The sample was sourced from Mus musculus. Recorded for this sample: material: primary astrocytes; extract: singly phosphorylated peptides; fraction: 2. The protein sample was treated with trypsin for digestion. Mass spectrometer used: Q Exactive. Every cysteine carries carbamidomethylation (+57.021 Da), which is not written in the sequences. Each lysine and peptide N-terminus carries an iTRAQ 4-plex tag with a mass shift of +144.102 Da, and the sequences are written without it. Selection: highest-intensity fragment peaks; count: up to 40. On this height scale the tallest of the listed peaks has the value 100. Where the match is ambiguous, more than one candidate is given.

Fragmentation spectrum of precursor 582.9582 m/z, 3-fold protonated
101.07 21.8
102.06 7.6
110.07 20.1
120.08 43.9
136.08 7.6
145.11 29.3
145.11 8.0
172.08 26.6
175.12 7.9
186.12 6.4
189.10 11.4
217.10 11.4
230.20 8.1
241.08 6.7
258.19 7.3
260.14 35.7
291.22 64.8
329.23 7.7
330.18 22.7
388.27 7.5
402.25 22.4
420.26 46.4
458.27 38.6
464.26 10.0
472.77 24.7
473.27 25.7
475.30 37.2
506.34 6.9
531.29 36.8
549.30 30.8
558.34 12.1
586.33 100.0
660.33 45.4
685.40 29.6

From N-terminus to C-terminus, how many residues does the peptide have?
Residues: 12.

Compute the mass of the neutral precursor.
From (m/z − 1.00728) × 3 we get 1745.853 Da.

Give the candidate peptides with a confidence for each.
IAEQVAS(+79.97)FQEEK (prob. 0.99)

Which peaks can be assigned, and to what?
immonium Q at 101.07, immonium E at 102.06, immonium F at 120.08, tag ion at 145.11, a1 at 230.20, b1 at 258.19, y1 at 291.22, b2 at 329.23, y4-H2O(2+) at 330.18, y2-H2O at 402.25, y2 at 420.26, b3 at 458.27, y3-H2O at 531.29, y3 at 549.30, a4 at 558.34, b4 at 586.33, y4-NH3 at 660.33, b5 at 685.40

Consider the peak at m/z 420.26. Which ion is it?
The peak at m/z 420.26 is assigned to y2, which represents the last 2 residues (EK), charge 1+.

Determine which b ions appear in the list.
b1, b2, b3, b4 and b5.

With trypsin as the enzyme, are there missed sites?
None.

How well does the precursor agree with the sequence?
+2.7 ppm, based on a calculated m/z of 582.9566.